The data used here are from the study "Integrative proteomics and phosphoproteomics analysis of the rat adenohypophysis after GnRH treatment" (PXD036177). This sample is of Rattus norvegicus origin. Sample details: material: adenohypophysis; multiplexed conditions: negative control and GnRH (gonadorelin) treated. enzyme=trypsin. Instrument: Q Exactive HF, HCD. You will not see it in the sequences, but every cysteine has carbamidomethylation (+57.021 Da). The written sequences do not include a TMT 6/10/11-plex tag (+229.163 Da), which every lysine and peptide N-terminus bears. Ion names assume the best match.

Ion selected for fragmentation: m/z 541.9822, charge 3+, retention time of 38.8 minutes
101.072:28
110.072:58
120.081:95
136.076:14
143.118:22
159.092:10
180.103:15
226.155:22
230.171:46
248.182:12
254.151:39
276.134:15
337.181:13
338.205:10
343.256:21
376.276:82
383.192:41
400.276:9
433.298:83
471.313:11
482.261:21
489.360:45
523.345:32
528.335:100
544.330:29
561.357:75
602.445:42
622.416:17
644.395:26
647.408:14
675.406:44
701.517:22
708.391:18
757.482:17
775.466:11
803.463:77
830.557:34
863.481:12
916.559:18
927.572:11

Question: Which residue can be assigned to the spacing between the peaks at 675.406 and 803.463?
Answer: Between the peaks lies a gap of 128.057, matching glutamine (Q), for which the residue mass is 128.059.

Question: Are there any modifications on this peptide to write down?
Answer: Yes, the peptide bears oxidation on M7.

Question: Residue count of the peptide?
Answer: Peptide length = 10 residues.

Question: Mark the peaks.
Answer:
  101.072 imm(Q)
  120.081 imm(F)
  230.171 whole tag
  276.134 int QF
  343.256 b(1)
  376.276 y(1)
  400.276 b(2)
  433.298 y(2)
  528.335 b(3)
  544.330 y(3)-17
  561.357 y(3)
  644.395 y(4)-64
  647.408 a(4)
  675.406 b(4)
  708.391 y(4)
  757.482 y(5)-64
  775.466 a(5)
  803.463 b(5)

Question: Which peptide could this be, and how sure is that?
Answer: IGQFQLM[Oxidation]QGK [0.99]

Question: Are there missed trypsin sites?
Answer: Zero.